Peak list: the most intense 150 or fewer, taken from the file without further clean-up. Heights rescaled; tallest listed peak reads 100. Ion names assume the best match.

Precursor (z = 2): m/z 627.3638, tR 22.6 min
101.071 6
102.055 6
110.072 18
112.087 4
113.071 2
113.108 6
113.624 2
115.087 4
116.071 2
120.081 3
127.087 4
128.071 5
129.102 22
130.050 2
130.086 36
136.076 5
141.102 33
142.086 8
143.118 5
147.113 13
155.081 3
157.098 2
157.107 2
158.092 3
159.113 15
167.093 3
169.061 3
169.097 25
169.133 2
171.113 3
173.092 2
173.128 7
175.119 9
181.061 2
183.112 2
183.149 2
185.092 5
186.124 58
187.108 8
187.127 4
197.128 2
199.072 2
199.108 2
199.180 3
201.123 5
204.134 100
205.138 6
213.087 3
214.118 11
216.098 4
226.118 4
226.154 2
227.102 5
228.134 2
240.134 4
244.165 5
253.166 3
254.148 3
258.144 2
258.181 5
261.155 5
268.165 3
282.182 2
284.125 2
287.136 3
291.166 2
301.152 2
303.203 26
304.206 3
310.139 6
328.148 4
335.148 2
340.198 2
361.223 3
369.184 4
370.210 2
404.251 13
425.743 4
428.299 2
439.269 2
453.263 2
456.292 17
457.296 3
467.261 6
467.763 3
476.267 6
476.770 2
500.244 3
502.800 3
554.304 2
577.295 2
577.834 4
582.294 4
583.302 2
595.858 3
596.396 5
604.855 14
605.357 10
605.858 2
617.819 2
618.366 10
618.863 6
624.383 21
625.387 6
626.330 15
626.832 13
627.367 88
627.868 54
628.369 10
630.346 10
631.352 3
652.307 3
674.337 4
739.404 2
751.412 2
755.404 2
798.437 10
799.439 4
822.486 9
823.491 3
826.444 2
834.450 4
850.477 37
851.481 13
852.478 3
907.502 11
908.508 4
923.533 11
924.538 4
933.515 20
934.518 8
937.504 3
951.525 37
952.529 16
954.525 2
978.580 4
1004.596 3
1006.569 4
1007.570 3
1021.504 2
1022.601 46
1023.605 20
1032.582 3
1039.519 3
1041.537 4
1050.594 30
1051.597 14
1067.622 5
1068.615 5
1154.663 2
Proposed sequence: no reliable match

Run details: The study covers Homo sapiens and Mus musculus. Exosomes from conditioned media were isolated by sequential centrifugation and 100,000 xg ultracentrifugation; proteins were reduced, alkylated, and digested with LysC/trypsin, desalted on C18, and analysed by nano-LC-MS/MS on Q Exactive instruments. Conditions of this sample: strain: 4T1 (breast cancer cell line); material: exosomes from cell culture supernatant; extract: sequential ultracentrifugation, tryptic digest. The protease here was trypsin. Precursors were fragmented using HCD.